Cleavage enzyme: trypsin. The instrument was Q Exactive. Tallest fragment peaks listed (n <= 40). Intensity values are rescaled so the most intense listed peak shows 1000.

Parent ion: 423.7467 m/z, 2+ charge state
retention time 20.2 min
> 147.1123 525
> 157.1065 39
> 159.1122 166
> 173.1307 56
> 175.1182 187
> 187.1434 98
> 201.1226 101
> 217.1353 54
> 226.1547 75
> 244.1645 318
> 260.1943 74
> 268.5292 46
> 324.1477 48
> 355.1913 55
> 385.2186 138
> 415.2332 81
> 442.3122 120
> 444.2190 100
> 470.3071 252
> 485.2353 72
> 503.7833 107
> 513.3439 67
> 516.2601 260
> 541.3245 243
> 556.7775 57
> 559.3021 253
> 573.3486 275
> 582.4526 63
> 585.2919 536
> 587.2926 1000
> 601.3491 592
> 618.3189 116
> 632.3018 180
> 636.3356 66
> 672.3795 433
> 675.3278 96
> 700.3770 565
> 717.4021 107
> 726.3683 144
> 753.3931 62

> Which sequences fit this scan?
RVEMALK (very likely, 85%) or something unlisted (long shot, 15%)

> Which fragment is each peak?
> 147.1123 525 y_1
> 157.1065 39 ?
> 159.1122 166 ?
> 173.1307 56 ?
> 175.1182 187 ?
> 187.1434 98 ?
> 201.1226 101 ?
> 217.1353 54 ?
> 226.1547 75 ?
> 244.1645 318 ?
> 260.1943 74 y_2
> 268.5292 46 ?
> 324.1477 48 ?
> 355.1913 55 ?
> 385.2186 138 b_3
> 415.2332 81 precursor-NH3 2+
> 442.3122 120 ?
> 444.2190 100 ?
> 470.3071 252 ?
> 485.2353 72 ?
> 503.7833 107 ?
> 513.3439 67 ?
> 516.2601 260 b_4
> 541.3245 243 ?
> 556.7775 57 ?
> 559.3021 253 a_5
> 573.3486 275 ?
> 582.4526 63 ?
> 585.2919 536 ?
> 587.2926 1000 b_5
> 601.3491 592 ?
> 618.3189 116 ?
> 632.3018 180 ?
> 636.3356 66 ?
> 672.3795 433 y_6-H2O
> 675.3278 96 ?
> 700.3770 565 b_6
> 717.4021 107 ?
> 726.3683 144 ?
> 753.3931 62 ?

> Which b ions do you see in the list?
b3, b4, b5 and b6.